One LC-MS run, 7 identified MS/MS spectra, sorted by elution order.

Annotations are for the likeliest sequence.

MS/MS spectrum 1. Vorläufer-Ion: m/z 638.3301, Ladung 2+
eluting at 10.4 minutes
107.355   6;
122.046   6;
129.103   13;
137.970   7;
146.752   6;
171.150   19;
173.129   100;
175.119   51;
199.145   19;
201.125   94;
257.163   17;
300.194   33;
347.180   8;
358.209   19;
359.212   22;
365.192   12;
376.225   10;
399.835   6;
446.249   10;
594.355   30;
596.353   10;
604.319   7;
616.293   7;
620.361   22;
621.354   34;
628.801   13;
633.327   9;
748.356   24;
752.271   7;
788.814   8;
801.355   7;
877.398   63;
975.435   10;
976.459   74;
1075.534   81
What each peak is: 376.225: y(3)+, 633.327: y(5)+, 748.356: y(6)+, 877.398: y(7)+, 976.459: y(8)+, 1075.534: y(9)+, 201.125: b(2)+, 300.194: b(3)+, 129.103: y(1)-H2O+, 257.163: y(2)-H2O+, 358.209: y(3)-H2O+, 616.293: y(5)-NH3+, 173.129: a(2)+, 171.150: int. VV-CO, 199.145: int. VV
Best candidate: TVVVEDQETQK
Confidence: 0.99
Alternative assignments: none

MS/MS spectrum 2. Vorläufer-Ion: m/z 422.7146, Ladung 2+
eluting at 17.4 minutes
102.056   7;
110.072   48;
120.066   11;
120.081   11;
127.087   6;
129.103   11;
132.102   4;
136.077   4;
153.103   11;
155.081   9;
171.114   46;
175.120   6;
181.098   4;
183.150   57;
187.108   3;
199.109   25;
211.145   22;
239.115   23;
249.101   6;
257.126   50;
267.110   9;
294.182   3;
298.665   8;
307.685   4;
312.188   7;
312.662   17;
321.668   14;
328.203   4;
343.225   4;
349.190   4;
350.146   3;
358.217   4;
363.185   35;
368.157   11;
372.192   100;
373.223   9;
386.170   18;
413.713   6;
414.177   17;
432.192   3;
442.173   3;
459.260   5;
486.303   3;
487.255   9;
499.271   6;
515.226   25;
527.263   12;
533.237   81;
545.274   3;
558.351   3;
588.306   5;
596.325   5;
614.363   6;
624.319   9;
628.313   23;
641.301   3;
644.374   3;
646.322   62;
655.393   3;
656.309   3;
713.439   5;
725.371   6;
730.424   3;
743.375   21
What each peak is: 120.066: y(1)+, 257.126: y(2)+, 386.170: y(3)+, 533.237: y(4)+, 646.322: y(5)+, 743.375: y(6)+, 372.192: y(6)++, 199.109: b(2)+, 459.260: b(4)+, 588.306: b(5)+, 725.371: b(6)+, 363.185: b(6)++, 102.056: y(1)-H2O+, 239.115: y(2)-H2O+, 368.157: y(3)-H2O+, 515.226: y(4)-H2O+, 628.313: y(5)-H2O+, 181.098: b(2)-H2O+, 294.182: b(3)-H2O+, 171.114: a(2)+, 413.713: p-H2O++, 183.150: int. PI-CO, 211.145: int. PI, 249.101: int. EH-H2O, 267.110: int. EH, 414.177: int. FEH, 487.255: int. PIFE, 527.263: int. IFEH, 624.319: int. PIFEH, 110.072: H immonium, 120.081: F immonium
Best candidate: TPIFEHT
Confidence: 0.99
Alternative assignments: none

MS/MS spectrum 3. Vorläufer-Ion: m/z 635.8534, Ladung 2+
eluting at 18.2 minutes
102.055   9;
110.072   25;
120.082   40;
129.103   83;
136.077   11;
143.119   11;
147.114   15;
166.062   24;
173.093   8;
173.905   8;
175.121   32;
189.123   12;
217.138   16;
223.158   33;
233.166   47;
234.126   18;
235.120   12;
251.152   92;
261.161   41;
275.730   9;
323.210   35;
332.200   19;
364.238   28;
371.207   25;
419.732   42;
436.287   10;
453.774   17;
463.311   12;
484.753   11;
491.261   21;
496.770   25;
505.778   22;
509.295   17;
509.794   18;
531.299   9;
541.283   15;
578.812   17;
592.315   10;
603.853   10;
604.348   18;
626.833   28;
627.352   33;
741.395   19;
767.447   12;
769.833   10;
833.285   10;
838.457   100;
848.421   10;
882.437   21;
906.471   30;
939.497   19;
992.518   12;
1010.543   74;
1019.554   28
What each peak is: 175.121: y(1)+, 491.261: y(5)+, 604.348: y(6)+, 741.395: y(7)+, 371.207: y(7)++, 838.457: y(8)+, 419.732: y(8)++, 939.497: y(9)+, 1010.543: y(10)+, 505.778: y(10)++, 261.161: b(2)+, 332.200: b(3)+, 496.770: y(10)-H2O++, 233.166: a(2)+, 173.093: int. AT, 223.158: int. HL-CO, 235.120: int. PH, 251.152: int. HL, 110.072: H immonium, 120.082: F immonium
Best candidate: FIATPHLGASTR
Confidence: 0.99
Alternative assignments: none

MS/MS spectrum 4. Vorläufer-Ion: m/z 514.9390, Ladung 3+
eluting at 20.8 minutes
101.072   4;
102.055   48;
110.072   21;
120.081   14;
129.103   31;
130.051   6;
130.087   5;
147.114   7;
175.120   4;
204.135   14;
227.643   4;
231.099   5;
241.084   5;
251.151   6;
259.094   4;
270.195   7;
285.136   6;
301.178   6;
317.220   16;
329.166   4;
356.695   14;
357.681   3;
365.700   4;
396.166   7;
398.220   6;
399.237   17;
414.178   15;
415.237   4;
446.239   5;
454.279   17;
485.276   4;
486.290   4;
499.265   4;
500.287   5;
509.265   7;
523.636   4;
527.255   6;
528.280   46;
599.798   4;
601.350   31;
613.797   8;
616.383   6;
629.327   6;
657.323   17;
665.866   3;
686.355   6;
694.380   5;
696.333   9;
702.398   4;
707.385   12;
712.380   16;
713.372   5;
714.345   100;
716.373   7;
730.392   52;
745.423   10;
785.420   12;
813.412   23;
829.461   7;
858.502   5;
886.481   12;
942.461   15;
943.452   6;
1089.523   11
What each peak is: 147.114: y(1)+, 204.135: y(2)+, 317.220: y(3)+, 454.279: y(4)+, 227.643: y(4)++, 601.350: y(5)+, 301.178: y(5)++, 730.392: y(6)+, 365.700: y(6)++, 829.461: y(7)+, 415.237: y(7)++, 886.481: y(8)+, 270.195: b(2)+, 399.237: b(3)+, 528.280: b(4)+, 657.323: b(5)+, 329.166: b(5)++, 714.345: b(6)+, 813.412: b(7)+, 942.461: b(8)+, 1089.523: b(9)+, 613.797: b(10)++, 129.103: y(1)-H2O+, 130.087: y(1)-NH3+, 712.380: y(6)-H2O+, 713.372: y(6)-NH3+, 356.695: y(6)-H2O++, 499.265: y(9)-H2O++, 696.333: b(6)-H2O+, 500.287: a(4)+, 629.327: a(5)+, 686.355: a(6)+, 785.420: a(7)+, 509.265: p-NH3+++, 231.099: int. EE-CO, 241.084: int. EE-H2O, 251.151: int. HL, 259.094: int. EE, 285.136: int. FH, 396.166: int. EFH-H2O, 398.220: int. FHL, 414.178: int. EFH, 102.055: E immonium, 110.072: H immonium, 120.081: F immonium
Best candidate: RLEEEGVEFHLGK
Confidence: 0.99
Alternative assignments: none

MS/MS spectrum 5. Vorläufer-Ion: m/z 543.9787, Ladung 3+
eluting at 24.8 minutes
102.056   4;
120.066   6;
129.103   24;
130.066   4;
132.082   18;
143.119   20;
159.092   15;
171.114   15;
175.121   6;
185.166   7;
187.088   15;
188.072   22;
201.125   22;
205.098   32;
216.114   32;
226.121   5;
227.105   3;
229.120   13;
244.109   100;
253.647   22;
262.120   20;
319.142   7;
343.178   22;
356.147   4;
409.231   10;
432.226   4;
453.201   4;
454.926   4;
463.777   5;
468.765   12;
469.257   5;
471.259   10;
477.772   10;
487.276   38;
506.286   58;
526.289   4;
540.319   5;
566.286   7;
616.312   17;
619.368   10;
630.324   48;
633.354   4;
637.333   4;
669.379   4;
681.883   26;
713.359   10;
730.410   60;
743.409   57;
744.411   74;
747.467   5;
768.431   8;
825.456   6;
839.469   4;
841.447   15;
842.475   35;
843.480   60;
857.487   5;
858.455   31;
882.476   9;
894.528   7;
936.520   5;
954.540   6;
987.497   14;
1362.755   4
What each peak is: 175.121: y(1)+, 409.231: y(3)+, 506.286: y(4)+, 253.647: y(4)++, 619.368: y(5)+, 747.467: y(6)+, 894.528: y(7)+, 633.354: y(10)++, 1362.755: y(11)+, 681.883: y(11)++, 454.926: y(11)+++, 730.410: y(12)++, 487.276: y(12)+++, 171.114: b(2)+, 143.119: a(2)+, 356.147: int. PEE, 453.201: int. PPEE, 566.286: int. PPEEI, 102.056: E immonium
Best candidate: VAPPEEIFKLPPHR
Confidence: 0.99
Alternative assignments: none

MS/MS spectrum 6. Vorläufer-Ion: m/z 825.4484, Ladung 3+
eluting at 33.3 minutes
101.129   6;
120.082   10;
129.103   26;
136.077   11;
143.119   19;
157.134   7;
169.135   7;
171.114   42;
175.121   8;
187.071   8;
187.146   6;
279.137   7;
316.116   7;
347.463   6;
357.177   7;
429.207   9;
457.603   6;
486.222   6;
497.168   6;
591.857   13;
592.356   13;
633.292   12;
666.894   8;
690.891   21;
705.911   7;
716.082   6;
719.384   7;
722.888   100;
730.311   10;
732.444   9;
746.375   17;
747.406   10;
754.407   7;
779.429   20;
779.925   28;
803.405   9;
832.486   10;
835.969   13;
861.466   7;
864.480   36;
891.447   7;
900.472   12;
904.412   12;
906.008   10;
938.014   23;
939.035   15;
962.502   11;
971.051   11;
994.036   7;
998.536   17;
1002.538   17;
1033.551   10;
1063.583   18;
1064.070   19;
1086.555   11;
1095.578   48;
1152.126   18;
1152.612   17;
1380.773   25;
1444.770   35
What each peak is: 175.121: y(1)+, 861.466: y(8)+, 962.502: y(9)+, 1033.551: y(10)+, 1444.770: y(14)+, 722.888: y(14)++, 779.429: y(15)++, 835.969: y(16)++, 864.480: y(17)++, 938.014: y(18)++, 1002.538: y(19)++, 1095.578: y(21)++, 1152.126: y(22)++, 171.114: b(2)+, 746.375: b(7)+, 803.405: b(8)+, 994.036: y(19)-NH3++, 1086.555: y(21)-H2O++, 747.406: b(15)-H2O++, 143.119: a(2)+, 187.071: int. GE, 316.116: int. GEE, 120.082: F immonium, 779.925: y(15)++ isotope
Best candidate: VAIGEEFGLLPGEKATGQMVSALR picked at isotope +1
Confidence: 0.99
Alternative assignments: none

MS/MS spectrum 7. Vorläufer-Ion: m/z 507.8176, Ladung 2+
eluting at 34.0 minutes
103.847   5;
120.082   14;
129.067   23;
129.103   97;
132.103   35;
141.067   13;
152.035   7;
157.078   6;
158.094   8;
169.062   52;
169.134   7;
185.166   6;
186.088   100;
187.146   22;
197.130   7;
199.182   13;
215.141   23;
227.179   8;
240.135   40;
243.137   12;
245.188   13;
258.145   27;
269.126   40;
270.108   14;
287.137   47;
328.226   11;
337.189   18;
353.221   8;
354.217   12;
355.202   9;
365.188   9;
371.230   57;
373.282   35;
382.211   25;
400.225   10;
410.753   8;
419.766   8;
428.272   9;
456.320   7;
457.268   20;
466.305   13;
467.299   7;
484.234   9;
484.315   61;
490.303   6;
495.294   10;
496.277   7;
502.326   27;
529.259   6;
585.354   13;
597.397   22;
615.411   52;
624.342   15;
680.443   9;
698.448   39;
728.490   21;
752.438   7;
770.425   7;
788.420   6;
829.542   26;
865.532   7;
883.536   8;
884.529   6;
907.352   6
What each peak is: 132.103: y(1)+, 245.188: y(2)+, 373.282: y(3)+, 502.326: y(4)+, 615.411: y(5)+, 728.490: y(6)+, 829.542: y(7)+, 186.088: b(2)+, 287.137: b(3)+, 400.225: b(4)+, 883.536: b(8)+, 484.315: y(4)-H2O+, 597.397: y(5)-H2O+, 169.062: b(2)-NH3+, 269.126: b(3)-H2O+, 270.108: b(3)-NH3+, 382.211: b(4)-H2O+, 495.294: b(5)-H2O+, 496.277: b(5)-NH3+, 624.342: b(6)-H2O+, 752.438: b(7)-H2O+, 865.532: b(8)-H2O+, 158.094: a(2)+, 187.146: int. TI-CO, 197.130: int. TI-H2O, 215.141: int. TI, 240.135: int. EK-H2O, 243.137: int. IE, 258.145: int. EK, 328.226: int. TII, 353.221: int. IEK-H2O, 371.230: int. IEK, 457.268: int. TIIE
Best candidate: GQTIIEKIL
Confidence: 0.99
Alternative assignments: none

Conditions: Organism of origin: Desulfofundulus sp. TPOSR. Enzyme: trypsin. Mass spectrometer Orbitrap Exploris 480, fragmentation HCD.